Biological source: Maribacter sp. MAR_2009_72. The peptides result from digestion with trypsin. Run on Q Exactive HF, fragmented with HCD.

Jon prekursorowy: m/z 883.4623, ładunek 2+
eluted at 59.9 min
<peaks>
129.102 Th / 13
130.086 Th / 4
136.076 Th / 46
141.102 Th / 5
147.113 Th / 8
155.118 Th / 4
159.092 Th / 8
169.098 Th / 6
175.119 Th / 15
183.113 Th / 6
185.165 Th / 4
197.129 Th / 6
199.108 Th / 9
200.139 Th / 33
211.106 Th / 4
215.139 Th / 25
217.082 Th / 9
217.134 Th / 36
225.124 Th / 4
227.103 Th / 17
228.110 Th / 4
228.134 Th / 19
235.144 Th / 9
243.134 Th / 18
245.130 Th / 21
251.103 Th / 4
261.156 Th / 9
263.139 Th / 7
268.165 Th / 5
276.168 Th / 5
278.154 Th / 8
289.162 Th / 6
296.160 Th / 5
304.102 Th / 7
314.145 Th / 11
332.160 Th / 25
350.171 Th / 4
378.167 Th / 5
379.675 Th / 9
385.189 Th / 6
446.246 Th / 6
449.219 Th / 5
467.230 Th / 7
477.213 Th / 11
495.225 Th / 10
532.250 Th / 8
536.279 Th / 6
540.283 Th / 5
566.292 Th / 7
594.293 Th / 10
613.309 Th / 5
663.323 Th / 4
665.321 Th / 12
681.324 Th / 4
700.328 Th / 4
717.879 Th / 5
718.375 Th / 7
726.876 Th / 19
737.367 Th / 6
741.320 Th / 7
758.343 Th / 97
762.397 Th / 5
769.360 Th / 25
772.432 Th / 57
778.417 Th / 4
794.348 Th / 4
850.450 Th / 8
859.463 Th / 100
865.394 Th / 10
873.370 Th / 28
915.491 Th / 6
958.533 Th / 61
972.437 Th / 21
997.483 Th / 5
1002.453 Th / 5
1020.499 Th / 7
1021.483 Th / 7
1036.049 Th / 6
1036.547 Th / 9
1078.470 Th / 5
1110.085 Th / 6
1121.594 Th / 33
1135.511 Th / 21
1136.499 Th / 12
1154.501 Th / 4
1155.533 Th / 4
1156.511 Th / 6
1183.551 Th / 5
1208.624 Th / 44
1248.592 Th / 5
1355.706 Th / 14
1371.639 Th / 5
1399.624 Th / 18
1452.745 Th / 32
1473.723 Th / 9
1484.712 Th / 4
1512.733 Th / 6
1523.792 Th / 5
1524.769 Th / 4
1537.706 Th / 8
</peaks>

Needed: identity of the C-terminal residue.
Arginine, i.e. R.

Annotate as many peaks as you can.
- y1, 175.12
- y2, 276.17
- y7, 772.43
- y8, 859.46
- y9, 958.53
- y10, 1121.59
- y11, 1208.62
- y12, 1355.71
- y13, 1452.75
- y13^2+, 726.88
- y14, 1523.79
- y14^2+, 762.40
- b2, 243.13
- y13-H2O^2+, 717.88
- b2-H2O, 225.12
- b3-H2O, 296.16
- b5-H2O, 540.28
- b14-NH3, 1473.72
- a2, 215.14
- int(PFS), 332.16
- int(SYV), 350.17
- int(PFSY), 495.23
- int(PFSYV), 594.29
- int(PFSYVS), 681.32
- immonium Y, 136.08
- y13-H2O^2+ iso1, 718.38

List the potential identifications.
{"EIAPFSYVSPTGQITR": "very high"}

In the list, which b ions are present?
b2.

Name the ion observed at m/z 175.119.
The ion at m/z 175.119 is y1, corresponding to the last residue (R), charge 1+.